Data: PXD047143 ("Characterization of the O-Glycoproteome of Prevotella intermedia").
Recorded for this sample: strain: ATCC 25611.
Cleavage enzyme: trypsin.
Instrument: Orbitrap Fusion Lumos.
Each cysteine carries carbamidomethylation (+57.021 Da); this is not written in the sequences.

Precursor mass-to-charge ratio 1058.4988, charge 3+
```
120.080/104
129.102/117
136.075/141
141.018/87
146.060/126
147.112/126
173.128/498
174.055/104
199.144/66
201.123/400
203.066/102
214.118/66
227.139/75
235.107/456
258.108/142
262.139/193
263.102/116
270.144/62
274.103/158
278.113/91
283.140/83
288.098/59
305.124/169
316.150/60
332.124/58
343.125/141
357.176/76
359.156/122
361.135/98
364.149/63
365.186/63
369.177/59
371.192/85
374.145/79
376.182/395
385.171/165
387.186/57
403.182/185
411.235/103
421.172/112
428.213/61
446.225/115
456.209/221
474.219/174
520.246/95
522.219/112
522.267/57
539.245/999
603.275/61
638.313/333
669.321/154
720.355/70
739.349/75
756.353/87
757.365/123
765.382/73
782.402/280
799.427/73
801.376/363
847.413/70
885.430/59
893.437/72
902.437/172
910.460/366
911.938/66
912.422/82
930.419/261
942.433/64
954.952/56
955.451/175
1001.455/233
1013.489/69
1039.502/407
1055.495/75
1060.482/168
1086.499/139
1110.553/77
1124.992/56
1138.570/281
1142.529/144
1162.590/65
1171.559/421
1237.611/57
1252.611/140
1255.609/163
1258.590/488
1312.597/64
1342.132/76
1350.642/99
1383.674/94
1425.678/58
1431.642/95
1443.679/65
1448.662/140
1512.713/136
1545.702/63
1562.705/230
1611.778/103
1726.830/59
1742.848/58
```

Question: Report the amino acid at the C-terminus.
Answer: K = lysine.

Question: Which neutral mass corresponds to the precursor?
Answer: Mass (neutral) 3172.475 Da, computed as (m/z − 1.00728) × 3.

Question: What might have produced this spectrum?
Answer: SLSDAPGGAKEELQEVNW[Trp->Kynurenin]SLGAEYVYNDK
Assignment confidence: very likely

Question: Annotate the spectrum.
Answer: 129.10 -> y1-H2O; 136.08 -> immonium Y; 147.11 -> y1; 173.13 -> a2; 201.12 -> b2; 203.07 -> SD internal; 214.12 -> VN internal; 258.11 -> QE internal; 262.14 -> y2; 270.14 -> b3-H2O; 274.10 -> SDA internal; 278.11 -> W[Trp->Kynurenin]S internal; 283.14 -> APGG internal; 305.12 -> NW[Trp->Kynurenin] internal; 316.15 -> LSD internal; 357.18 -> QEV internal; 359.16 -> y3-NH3; 364.15 -> AEY internal; 369.18 -> KEE-H2O internal; 371.19 -> ELQ internal; 376.18 -> y3; 385.17 -> b4-H2O; 387.19 -> KEE internal; 403.18 -> b4; 411.24 -> PGGAK internal; 421.17 -> GAEY internal; 446.23 -> a5; 456.21 -> b5-H2O; 474.22 -> b5; 522.22 -> y4-NH3; 539.25 -> y4; 638.31 -> y5; 756.35 -> b9; 801.38 -> y6; 930.42 -> y7; 1001.46 -> y8; 1013.49 -> b11; 1142.53 -> b12; 1171.56 -> y10; 1237.61 -> b13-H2O; 1255.61 -> b13; 1258.59 -> y11; 1342.13 -> y24-NH3(2+); 1350.64 -> y24(2+); 1383.67 -> b14; 1431.64 -> y12-NH3; 1443.68 -> y26(2+); 1448.66 -> y12; 1512.71 -> b15; 1562.71 -> y13; 1611.78 -> b16

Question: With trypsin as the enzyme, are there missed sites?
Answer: Total missed: 1 (after K10).

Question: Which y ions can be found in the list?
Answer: y1, y2, y3, y4, y5, y6, y7, y8, y10, y11, y12, y13, y24 and y26.